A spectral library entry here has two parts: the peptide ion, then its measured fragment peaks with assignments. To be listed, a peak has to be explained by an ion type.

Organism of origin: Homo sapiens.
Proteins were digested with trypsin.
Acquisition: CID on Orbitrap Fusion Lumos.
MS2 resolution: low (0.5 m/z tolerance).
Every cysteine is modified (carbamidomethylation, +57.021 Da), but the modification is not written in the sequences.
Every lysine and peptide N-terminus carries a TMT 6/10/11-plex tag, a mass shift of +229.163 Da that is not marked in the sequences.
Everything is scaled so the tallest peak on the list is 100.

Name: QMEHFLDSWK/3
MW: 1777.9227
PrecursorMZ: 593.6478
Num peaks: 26
376.3 51 y1
377.4 7 y1 iso1
378.3 77 b4^2
451.8 100 b5^2
489.4 6 b2
508.3 55 b6^2
512.9 5 y6^2
562.4 41 y2
565.8 97 b7^2
581.7 15 y7^2
587.7 28 p-18^3
600.5 14 b8-18^2 or b3-18
609.4 29 b8^2
618.4 19 b3
631.4 4 y3-18
649.4 55 y3
650.3 5 y3 iso1
693.5 11 b9-18^2
702.4 27 b9^2 or y9-18^2
746.5 7 y4-18
755.5 36 b4
764.5 72 y4
765.5 8 y4 iso1
877.6 40 y5
878.5 4 y5 iso1
1024.6 8 y6
Confidence in the match: 99%

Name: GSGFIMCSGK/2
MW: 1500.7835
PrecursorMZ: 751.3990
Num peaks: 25
287.2 8 b1
346.3 7 a2
374.3 11 b2
376.3 19 y1
431.3 21 b3
433.3 49 y2
520.4 34 y3
550.4 27 a4
561.4 7 b4-17
578.4 67 b4
663.5 23 a5 or y4-17
680.4 59 y4
691.5 67 b5
742.6 53 p-18^2
811.5 100 y5
812.7 6 y5 iso1
822.5 41 b6
924.6 50 y6
954.6 15 a7
982.5 25 b7
1069.7 49 b8
1071.6 19 y7
1126.6 11 b9
1128.6 32 y8
1215.7 18 y9
Confidence in the match: 99%

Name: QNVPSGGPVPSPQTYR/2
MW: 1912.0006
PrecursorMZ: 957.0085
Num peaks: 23
358.2 19 b1
444.3 12 a2
472.3 66 b2
473.3 22 b2 iso1
543.4 55 a3
571.4 82 b3
572.4 22 b3 iso1
664.4 13 y5
755.4 10 b5
812.6 9 b6
848.5 57 y7
849.5 34 y7 iso1
869.5 12 b7
870.6 9 b7 iso1
1065.7 40 b9
1140.8 12 y11-18
1158.7 10 y11
1245.7 7 y12
1249.7 10 b11
1325.8 9 y13-17
1342.7 100 y13
1441.8 9 y14
1711.0 76 a15
Confidence in the match: 99%